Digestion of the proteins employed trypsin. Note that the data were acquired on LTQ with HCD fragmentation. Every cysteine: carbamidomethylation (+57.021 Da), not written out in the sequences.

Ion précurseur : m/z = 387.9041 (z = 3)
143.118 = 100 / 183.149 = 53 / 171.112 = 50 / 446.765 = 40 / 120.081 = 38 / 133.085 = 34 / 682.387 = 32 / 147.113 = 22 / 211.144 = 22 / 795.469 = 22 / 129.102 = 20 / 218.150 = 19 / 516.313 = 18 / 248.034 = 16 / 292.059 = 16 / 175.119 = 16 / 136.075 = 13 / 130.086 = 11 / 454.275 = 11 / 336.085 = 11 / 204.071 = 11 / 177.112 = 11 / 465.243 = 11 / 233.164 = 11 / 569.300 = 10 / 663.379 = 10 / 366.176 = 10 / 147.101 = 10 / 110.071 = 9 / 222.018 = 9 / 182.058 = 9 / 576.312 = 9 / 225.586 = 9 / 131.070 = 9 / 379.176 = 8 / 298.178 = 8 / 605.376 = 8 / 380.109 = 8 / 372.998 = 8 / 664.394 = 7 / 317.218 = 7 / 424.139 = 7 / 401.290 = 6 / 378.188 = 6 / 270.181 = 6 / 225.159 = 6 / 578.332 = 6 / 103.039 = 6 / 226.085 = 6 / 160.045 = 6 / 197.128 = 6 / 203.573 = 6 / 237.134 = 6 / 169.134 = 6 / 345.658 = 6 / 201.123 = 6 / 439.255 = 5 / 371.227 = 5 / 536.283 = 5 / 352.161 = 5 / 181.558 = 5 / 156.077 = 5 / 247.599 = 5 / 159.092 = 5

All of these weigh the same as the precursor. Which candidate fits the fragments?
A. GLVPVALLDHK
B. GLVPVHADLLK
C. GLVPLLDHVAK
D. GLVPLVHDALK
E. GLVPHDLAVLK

The answer is C. Matching the b and y ions to the spectrum gives 5 for A, 5 for B, 10 for C, 6 for D and 5 for E.

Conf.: 99%
Fragment ions: 143.12: a2, 171.11: b2, 446.77: y8++, 682.39: y6, 147.11: y1, 795.47: y7, 129.10: y1-H2O, 218.15: y2, 130.09: y1-NH3, 454.28: y4, 465.24: internal-LDHV, 569.30: y5, 366.18: internal-LDH, 110.07: H immonium, 576.31: internal-PLLDH, 298.18: y8+++, 317.22: y3, 270.18: b3, 201.12: y2-NH3, 439.26: internal-PLLD, 352.16: internal-DHV